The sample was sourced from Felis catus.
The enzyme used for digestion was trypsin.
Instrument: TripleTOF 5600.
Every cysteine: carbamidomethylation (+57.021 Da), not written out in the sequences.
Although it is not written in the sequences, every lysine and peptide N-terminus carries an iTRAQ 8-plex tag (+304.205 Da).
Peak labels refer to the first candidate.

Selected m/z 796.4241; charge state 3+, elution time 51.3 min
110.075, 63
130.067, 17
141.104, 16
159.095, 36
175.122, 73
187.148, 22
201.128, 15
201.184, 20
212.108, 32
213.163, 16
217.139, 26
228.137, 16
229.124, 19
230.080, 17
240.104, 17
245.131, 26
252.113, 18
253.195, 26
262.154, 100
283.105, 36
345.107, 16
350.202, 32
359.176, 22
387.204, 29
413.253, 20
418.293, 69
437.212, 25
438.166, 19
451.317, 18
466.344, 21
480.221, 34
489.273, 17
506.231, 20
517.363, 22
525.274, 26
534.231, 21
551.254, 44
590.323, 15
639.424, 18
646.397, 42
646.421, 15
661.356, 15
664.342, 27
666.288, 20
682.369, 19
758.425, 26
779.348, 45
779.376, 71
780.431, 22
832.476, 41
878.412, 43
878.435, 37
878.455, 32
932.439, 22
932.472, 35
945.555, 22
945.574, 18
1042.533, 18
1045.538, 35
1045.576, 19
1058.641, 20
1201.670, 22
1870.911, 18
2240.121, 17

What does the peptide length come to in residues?
18 residues in total.

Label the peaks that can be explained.
175.122 → y1 +R
387.204 → y3 +PD
350.202 → y6 2+ +VGR
1870.911 → y16
418.293 → b1 +L
517.363 → b2 +V
646.397 → b3 +E
832.476 → b4 +W
945.574 → b5 +I
1058.641 → b6 +I
682.369 → y6-NH3
413.253 → int. WII

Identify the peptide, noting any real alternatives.
LVEWIIVQCGADVGRPDR - 99%

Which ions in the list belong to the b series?
b1, b2, b3, b4, b5 and b6.

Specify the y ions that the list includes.
y1, y3, y6 and y16.